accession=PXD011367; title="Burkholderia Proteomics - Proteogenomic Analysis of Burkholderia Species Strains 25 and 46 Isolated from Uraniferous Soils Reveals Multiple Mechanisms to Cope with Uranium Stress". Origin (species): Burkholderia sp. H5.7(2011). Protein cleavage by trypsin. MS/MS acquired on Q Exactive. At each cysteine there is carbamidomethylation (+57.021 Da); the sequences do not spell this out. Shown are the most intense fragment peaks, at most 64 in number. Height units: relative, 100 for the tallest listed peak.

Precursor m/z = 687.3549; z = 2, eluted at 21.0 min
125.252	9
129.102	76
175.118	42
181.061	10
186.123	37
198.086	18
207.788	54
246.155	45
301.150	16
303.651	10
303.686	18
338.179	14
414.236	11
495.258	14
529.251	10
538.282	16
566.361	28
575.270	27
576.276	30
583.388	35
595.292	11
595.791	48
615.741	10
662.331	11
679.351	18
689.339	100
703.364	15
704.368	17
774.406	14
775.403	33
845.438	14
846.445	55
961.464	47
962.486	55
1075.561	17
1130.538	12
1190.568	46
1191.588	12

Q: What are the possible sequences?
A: GKDLDAAKAEEAR
Conf.: 99%

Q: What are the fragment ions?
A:
246.155,y2
175.118,y1
186.123,b2
575.270,y5
301.150,b3
703.364,y6
774.406,y7
845.438,y8
414.236,b4
529.251,b5

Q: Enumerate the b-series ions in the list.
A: b2, b3, b4 and b5.

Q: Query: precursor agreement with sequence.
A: The mass error is +0.4 ppm, as the calculated m/z is 687.3546.